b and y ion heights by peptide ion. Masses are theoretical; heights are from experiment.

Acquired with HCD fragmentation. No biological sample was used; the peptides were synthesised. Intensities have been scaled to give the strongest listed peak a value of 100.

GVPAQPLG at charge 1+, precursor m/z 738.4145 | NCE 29
m/z 189.123, intensità 3 y2
m/z 254.150, intensità 2 b3
m/z 286.176, intensità 35 y3
m/z 325.187, intensità 3 b4
m/z 414.235, intensità 12 y4
m/z 453.246, intensità 70 b5
m/z 550.298, intensità 2 b6
m/z 582.325, intensità 100 y6
m/z 663.382, intensità 9 b7

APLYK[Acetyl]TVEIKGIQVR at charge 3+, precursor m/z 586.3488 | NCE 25
m/z 169.097, intensità 21 b2
m/z 175.119, intensità 2 y1
m/z 282.181, intensità 11 b3
m/z 350.727, intensità 6 y6++
m/z 402.246, intensità 2 y3
m/z 407.269, intensità 23 y7++
m/z 445.245, intensità 4 b4
m/z 471.790, intensità 2 y8++
m/z 515.330, intensità 2 y4
m/z 521.324, intensità 4 y9++
m/z 571.848, intensità 19 y10++
m/z 572.352, intensità 34 y5
m/z 615.350, intensità 4 b5
m/z 656.901, intensità 45 y11++
m/z 700.446, intensità 9 y6
m/z 716.398, intensità 2 b6
m/z 738.433, intensità 100 y12++
m/z 794.975, intensità 100 y13++
m/z 813.531, intensità 4 y7
m/z 815.466, intensità 2 b7
m/z 843.501, intensità 15 y14++
m/z 944.509, intensità 9 b8
m/z 1057.593, intensità 4 b9
m/z 1142.689, intensità 2 y10

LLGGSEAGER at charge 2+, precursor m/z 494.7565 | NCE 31
m/z 175.119, intensità 3 y1
m/z 227.175, intensità 8 b2
m/z 361.183, intensità 2 y3
m/z 432.220, intensità 6 y4
m/z 561.263, intensità 3 y5
m/z 648.295, intensità 3 y6
m/z 705.316, intensità 8 y7
m/z 762.338, intensità 100 y8
m/z 875.422, intensità 14 y9

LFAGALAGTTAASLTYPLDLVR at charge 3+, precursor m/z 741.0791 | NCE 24
m/z 175.119, intensità 5 y1
m/z 261.160, intensità 23 b2
m/z 274.187, intensità 2 y2
m/z 332.197, intensità 5 b3
m/z 356.721, intensità 23 y6++
m/z 387.271, intensità 3 y3
m/z 389.218, intensità 3 b4
m/z 438.253, intensità 12 y7++
m/z 460.255, intensità 8 b5
m/z 502.298, intensità 4 y4
m/z 573.340, intensità 13 b6
m/z 615.382, intensità 3 y5
m/z 644.377, intensità 11 b7
m/z 712.435, intensità 100 y6
m/z 802.446, intensità 2 b9
m/z 875.499, intensità 41 y7
m/z 903.493, intensità 4 b10
m/z 974.531, intensità 5 b11
m/z 976.546, intensità 46 y8
m/z 1045.568, intensità 6 b12
m/z 1089.630, intensità 9 y9
m/z 1132.600, intensità 7 b13
m/z 1176.662, intensità 10 y10
m/z 1247.699, intensità 5 y11

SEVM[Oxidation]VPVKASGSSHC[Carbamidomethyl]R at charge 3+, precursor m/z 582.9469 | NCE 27
m/z 217.082, intensità 47 b2
m/z 316.150, intensità 12 b3
m/z 335.150, intensità 2 y2
m/z 395.667, intensità 2 y7++
m/z 463.186, intensità 16 b4
m/z 472.209, intensità 2 y3
m/z 495.233, intensità 12 y9++
m/z 559.241, intensità 4 y4
m/z 562.254, intensità 8 b5
m/z 593.293, intensità 100 y11++
m/z 642.828, intensità 47 y12++
m/z 646.273, intensità 2 y5
m/z 703.294, intensità 10 y6
m/z 716.345, intensità 76 y13++
m/z 758.375, intensità 2 b7
m/z 765.879, intensità 88 y14++
m/z 790.326, intensità 8 y7
m/z 830.401, intensità 4 y15++
m/z 861.363, intensità 12 y8
m/z 989.458, intensità 2 y9
m/z 1185.579, intensità 6 y11

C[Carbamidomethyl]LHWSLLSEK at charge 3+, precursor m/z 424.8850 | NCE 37
m/z 147.113, intensità 80 y1
m/z 206.094, intensità 1 b3++
m/z 238.639, intensità 1 y4++
m/z 274.122, intensità 6 b2
m/z 276.155, intensità 26 y2
m/z 299.134, intensità 3 b4++
m/z 342.650, intensità 2 b5++
m/z 363.187, intensità 100 y3
m/z 411.181, intensità 94 b3
m/z 476.271, intensità 46 y4
m/z 500.267, intensità 4 y8++
m/z 589.356, intensità 9 y5
m/z 597.260, intensità 11 b4
m/z 676.388, intensità 10 y6
m/z 684.292, intensità 20 b5
m/z 797.376, intensità 4 b6
m/z 862.467, intensità 4 y7

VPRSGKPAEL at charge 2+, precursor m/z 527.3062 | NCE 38
m/z 132.102, intensità 8 y1
m/z 197.128, intensità 14 b2
m/z 261.145, intensità 6 y2
m/z 313.193, intensità 4 b6++
m/z 332.182, intensità 2 y3
m/z 353.230, intensità 7 b3
m/z 361.719, intensità 14 b7++
m/z 397.238, intensità 16 b8++
m/z 429.234, intensità 16 y4
m/z 461.759, intensità 17 b9++
m/z 477.772, intensità 12 y9++
m/z 497.283, intensità 7 b5
m/z 625.378, intensità 100 b6
m/z 701.383, intensità 3 y7
m/z 793.468, intensità 19 b8
m/z 857.484, intensità 3 y8
m/z 922.510, intensità 6 b9
m/z 954.537, intensità 12 y9

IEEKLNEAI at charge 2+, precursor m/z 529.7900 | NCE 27
m/z 132.102, intensità 78 y1
m/z 203.139, intensità 42 y2
m/z 243.134, intensità 95 b2
m/z 332.182, intensità 3 y3
m/z 364.203, intensità 2 b6++
m/z 372.177, intensità 11 b3
m/z 428.724, intensità 49 b7++
m/z 446.225, intensità 3 y4
m/z 464.243, intensità 38 b8++
m/z 473.248, intensità 1 y8++
m/z 500.271, intensità 10 b4
m/z 559.309, intensità 3 y5
m/z 613.356, intensità 11 b5
m/z 687.404, intensità 15 y6
m/z 727.398, intensità 13 b6
m/z 816.446, intensità 100 y7
m/z 856.441, intensità 69 b7
m/z 927.478, intensità 72 b8
m/z 945.489, intensità 71 y8

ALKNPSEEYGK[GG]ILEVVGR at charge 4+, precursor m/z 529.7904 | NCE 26
m/z 166.108, intensità 4 y3++
m/z 175.119, intensità 3 y1
m/z 185.128, intensità 21 b2
m/z 215.642, intensità 8 y4++
m/z 232.140, intensità 39 y2
m/z 262.663, intensità 2 b5++
m/z 280.164, intensità 2 y5++
m/z 306.179, intensità 11 b6++
m/z 313.223, intensità 4 b3
m/z 331.209, intensità 69 y3
m/z 336.706, intensità 7 y6++
m/z 370.701, intensità 7 b7++
m/z 416.575, intensità 1 y10+++
m/z 427.266, intensità 19 b4
m/z 430.277, intensità 71 y4
m/z 435.222, intensità 16 b8++
m/z 444.558, intensità 2 b11+++
m/z 482.253, intensità 5 b12+++
m/z 514.317, intensità 9 y8++
m/z 516.753, intensità 7 b9++
m/z 519.947, intensità 2 b13+++
m/z 524.319, intensità 3 b5
m/z 542.827, intensità 29 y9++
m/z 545.264, intensità 3 b10++
m/z 559.320, intensità 100 y5
m/z 562.961, intensità 4 b14+++
m/z 563.965, intensità 3 y14+++
m/z 601.979, intensità 1 y15+++
m/z 611.351, intensità 10 b6
m/z 624.359, intensità 45 y10++
m/z 644.678, intensità 53 y16+++
m/z 666.333, intensità 19 b11++
m/z 672.404, intensità 52 y6
m/z 682.372, intensità 12 y17+++
m/z 688.880, intensità 20 y11++
m/z 722.875, intensità 28 b12++
m/z 740.394, intensità 14 b7
m/z 753.402, intensità 21 y12++
m/z 779.417, intensità 11 b13++
m/z 785.488, intensità 24 y7
m/z 796.918, intensità 1 y13++
m/z 843.938, intensità 18 b14++
m/z 845.444, intensità 7 y14++
m/z 869.436, intensità 17 b8
m/z 893.473, intensità 6 b15++
m/z 902.465, intensità 2 y15++
m/z 1032.500, intensità 3 b9
m/z 1084.647, intensità 3 y9

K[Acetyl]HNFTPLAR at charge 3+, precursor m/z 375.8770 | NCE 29
m/z 175.119, intensità 18 y1
m/z 228.650, intensità 19 y4++
m/z 246.156, intensità 12 y2
m/z 308.172, intensità 32 b2
m/z 335.669, intensità 6 b5++
m/z 359.240, intensità 21 y3
m/z 422.215, intensità 28 b3
m/z 456.293, intensità 100 y4
m/z 557.341, intensità 2 y5
m/z 569.283, intensità 17 b4
m/z 670.331, intensità 2 b5

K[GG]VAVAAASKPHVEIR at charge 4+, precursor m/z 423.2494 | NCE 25
m/z 175.119, intensità 2 y1
m/z 207.129, intensità 2 b3++
m/z 256.663, intensità 2 b4++
m/z 258.661, intensità 4 y4++
m/z 288.203, intensità 11 y2
m/z 292.182, intensità 2 b5++
m/z 322.522, intensità 2 y8+++
m/z 327.190, intensità 1 y5++
m/z 327.700, intensità 1 b6++
m/z 342.214, intensità 10 b2
m/z 346.201, intensità 10 y9+++
m/z 346.542, intensità 6 b10+++
m/z 369.880, intensità 24 y10+++
m/z 375.716, intensità 14 y6++
m/z 392.228, intensità 1 b11+++
m/z 393.560, intensità 24 y11+++
m/z 413.251, intensità 53 b3
m/z 417.246, intensità 8 y3
m/z 426.582, intensità 8 y12+++
m/z 439.764, intensità 7 y7++
m/z 450.261, intensità 8 y13+++
m/z 483.280, intensità 33 y8++
m/z 512.319, intensità 35 b4
m/z 516.314, intensità 6 y4
m/z 518.799, intensità 77 y9++
m/z 519.309, intensità 42 b10++
m/z 554.317, intensità 99 y10++
m/z 583.356, intensità 23 b5
m/z 587.838, intensità 2 b11++
m/z 589.836, intensità 100 y11++
m/z 639.370, intensità 14 y12++
m/z 653.373, intensità 3 y5
m/z 654.393, intensità 8 b6
m/z 674.888, intensità 10 y13++
m/z 724.423, intensità 2 y14++
m/z 725.430, intensità 1 b7
m/z 750.426, intensità 38 y6
m/z 965.553, intensità 1 y8

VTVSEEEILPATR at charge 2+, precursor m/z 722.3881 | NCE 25
m/z 175.119, intensità 3 y1
m/z 201.123, intensità 16 b2
m/z 276.167, intensità 2 y2
m/z 300.192, intensità 2 b3
m/z 347.204, intensità 2 y3
m/z 387.224, intensità 6 b4
m/z 444.257, intensità 100 y4
m/z 516.266, intensità 4 b5
m/z 557.341, intensità 45 y5
m/z 572.796, intensità 2 y10++
m/z 622.330, intensità 8 y11++
m/z 645.309, intensità 4 b6
m/z 670.425, intensità 23 y6
m/z 672.854, intensità 2 y12++
m/z 774.352, intensità 8 b7
m/z 799.467, intensità 25 y7
m/z 887.436, intensità 8 b8
m/z 928.510, intensità 32 y8
m/z 1000.520, intensità 6 b9
m/z 1057.552, intensità 15 y9
m/z 1144.584, intensità 42 y10
m/z 1243.653, intensità 13 y11
m/z 1344.701, intensità 1 y12

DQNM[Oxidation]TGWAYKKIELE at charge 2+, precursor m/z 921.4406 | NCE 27
m/z 148.060, intensità 31 y1
m/z 244.093, intensità 52 b2
m/z 261.145, intensità 28 y2
m/z 358.136, intensità 42 b3
m/z 390.187, intensità 12 y3
m/z 503.271, intensità 11 y4
m/z 505.171, intensità 36 b4
m/z 606.219, intensità 15 b5
m/z 631.366, intensità 50 y5
m/z 663.240, intensità 8 b6
m/z 669.359, intensità 10 y11++
m/z 670.309, intensità 15 b11++
m/z 726.851, intensità 48 b12++
m/z 742.876, intensità 10 y12++
m/z 759.461, intensità 21 y6
m/z 791.372, intensità 89 b13++
m/z 799.898, intensità 50 y13++
m/z 847.914, intensità 100 b14++
m/z 849.320, intensità 13 b7
m/z 863.927, intensità 52 y14++
m/z 920.357, intensità 16 b8
m/z 922.524, intensità 42 y7
m/z 993.562, intensità 43 y8
m/z 1083.420, intensità 8 b9
m/z 1179.641, intensità 14 y9
m/z 1236.662, intensità 31 y10
m/z 1337.710, intensità 22 y11
m/z 1339.610, intensità 9 b11